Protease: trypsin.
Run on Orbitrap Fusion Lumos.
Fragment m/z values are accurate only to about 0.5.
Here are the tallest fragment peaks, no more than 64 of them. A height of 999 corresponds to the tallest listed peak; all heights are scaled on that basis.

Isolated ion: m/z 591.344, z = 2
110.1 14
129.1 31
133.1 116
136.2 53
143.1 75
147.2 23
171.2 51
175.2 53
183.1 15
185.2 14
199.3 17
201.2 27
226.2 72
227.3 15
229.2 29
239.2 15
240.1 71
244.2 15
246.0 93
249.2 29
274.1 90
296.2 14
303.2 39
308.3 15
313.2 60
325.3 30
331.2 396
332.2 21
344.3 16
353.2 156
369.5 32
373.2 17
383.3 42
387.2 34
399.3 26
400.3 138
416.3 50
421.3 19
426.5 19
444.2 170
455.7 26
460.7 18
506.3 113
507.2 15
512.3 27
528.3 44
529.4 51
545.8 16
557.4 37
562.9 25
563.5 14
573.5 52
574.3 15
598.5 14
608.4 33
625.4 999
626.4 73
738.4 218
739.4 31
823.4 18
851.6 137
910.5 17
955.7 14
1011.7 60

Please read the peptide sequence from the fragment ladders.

Precursor record: m/z 591.344 | charge 2+ | neutral mass 1180.673 Da.

Start at 19.018 (water plus a proton) and follow the y series from the C-terminus:
y1 175.2: +156.2 = R
y3 400.3: +225.1 = a gap that could be K/Q + P
y4 528.3: +128.0 = K/Q
y5 625.4: +97.1 = P
y6 738.4: +113.0 = L/I
y7 851.6: +113.2 = L/I
y8 1011.7: +160.1 = C(+57.02)
Step from the final y ion to the whole peptide (MH+): 170.0 = a gap that could be A + V, or G + L/I

b series, N-terminal end first, starting from the mass of a proton (1.007):
b2 171.2: +170.2 = a gap that could be A + V, or G + L/I
b3 331.2: +160.0 = C(+57.02)
b4 444.2: +113.0 = L/I
b5 557.4: +113.2 = L/I

These singly charged ions give only part of the sequence: [gap 170.2]C[+57.0215]LLP(K/Q)[gap 225.1]R. I and L are not distinguished.

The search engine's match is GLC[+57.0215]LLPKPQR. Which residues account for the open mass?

170.2 Da is GL, whose residues add up to 170.106.
225.1 Da is PQ, whose residues add up to 225.111.
The peptide's calculated mass is 1180.675 Da.

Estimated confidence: very strong
Ions assigned: 143.1 [a2]; 171.2 [b2]; 175.2 [y1]; 331.2 [b3]; 400.3 [y3]; 416.3 [a4]; 444.2 [b4]; 506.3 [y8(2+)]; 528.3 [y4]; 529.4 [a5]; 557.4 [b5]; 562.9 [y9(2+)]; 608.4 [y5-NH3]; 625.4 [y5]; 738.4 [y6]; 739.4 [y6 isotope]; 851.6 [y7]; 1011.7 [y8]